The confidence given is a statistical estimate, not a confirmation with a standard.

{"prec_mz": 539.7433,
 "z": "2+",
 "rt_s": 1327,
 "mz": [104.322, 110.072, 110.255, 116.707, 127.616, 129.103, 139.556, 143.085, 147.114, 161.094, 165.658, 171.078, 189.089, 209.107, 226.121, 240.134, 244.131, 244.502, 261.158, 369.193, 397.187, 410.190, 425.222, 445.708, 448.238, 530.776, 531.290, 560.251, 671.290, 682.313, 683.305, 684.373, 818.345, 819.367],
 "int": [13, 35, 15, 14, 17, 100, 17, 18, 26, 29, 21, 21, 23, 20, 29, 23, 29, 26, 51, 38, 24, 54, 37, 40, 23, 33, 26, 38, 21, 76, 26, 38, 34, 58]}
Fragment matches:
y1+ 147.114
y2+ 261.158
y5+ 682.313
y6+ 819.367
y6++ 410.190
y7++ 445.708
b2+ 189.089
b4+ 397.187
b5+ 560.251
b7+ 818.345
y1-H2O+ 129.103
y2-NH3+ 244.131
b2-H2O+ 171.078
b6-H2O+ 671.290
a2+ 161.094
a4+ 369.193
AH internal 209.107
imm H 110.072
Likeliest peptide: TSAHYEENK
Match probability: 0.99
Mods: none
Monoisotopic mass: 1077.4727 Da
Intensity explained: 66%
Bond coverage: 6 of 8
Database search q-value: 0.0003
Measured neutral mass: 1077.472 Da

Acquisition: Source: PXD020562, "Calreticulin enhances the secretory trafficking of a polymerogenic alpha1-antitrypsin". This one is from Homo sapiens. Sample details: strain: Huh7.5; material: hepatoma cells; treatment: transfected with eYFP-ATZ; extract: GFP-Trap pull-down of eYFP-ATZ. The protease here was trypsin. Fragmentation = HCD.